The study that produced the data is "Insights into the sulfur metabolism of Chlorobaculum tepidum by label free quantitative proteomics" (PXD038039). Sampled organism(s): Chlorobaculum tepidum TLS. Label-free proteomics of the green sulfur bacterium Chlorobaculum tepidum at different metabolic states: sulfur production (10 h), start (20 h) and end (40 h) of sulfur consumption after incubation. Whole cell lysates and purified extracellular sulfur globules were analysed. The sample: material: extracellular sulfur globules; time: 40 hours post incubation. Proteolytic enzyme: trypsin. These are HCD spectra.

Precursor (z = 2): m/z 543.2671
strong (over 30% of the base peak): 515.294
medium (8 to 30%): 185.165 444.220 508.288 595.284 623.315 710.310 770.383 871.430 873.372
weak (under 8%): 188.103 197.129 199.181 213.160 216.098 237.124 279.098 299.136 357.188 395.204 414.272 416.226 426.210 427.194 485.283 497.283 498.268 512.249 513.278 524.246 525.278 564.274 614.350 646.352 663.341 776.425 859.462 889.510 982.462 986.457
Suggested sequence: VIYDAFSDR (99%)
Formula: C49H72N12O16; Calculated mass: 1084.5189 Da; Precursor mass error: +0.7 ppm; Intensity explained: 22%; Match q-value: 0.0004; Species: Chlorobaculum tepidum; Neutral mass: 1084.520 Da; Stretches of unproven order: F6-R9
Marked peaks: 185.165 a2+; 213.160 b2+; 524.246 y4+; 595.284 y5+; 710.310 y6+; 873.372 y7+; 986.457 y8+
Further peaks fit a co-eluting peptide: NTTFDLGYR, charge 2, m/z 543.76; its peaks: 216.098 b2+; 395.204 y3+; 508.288 y4+; 623.315 y5+; 770.383 y6+; 871.430 y7+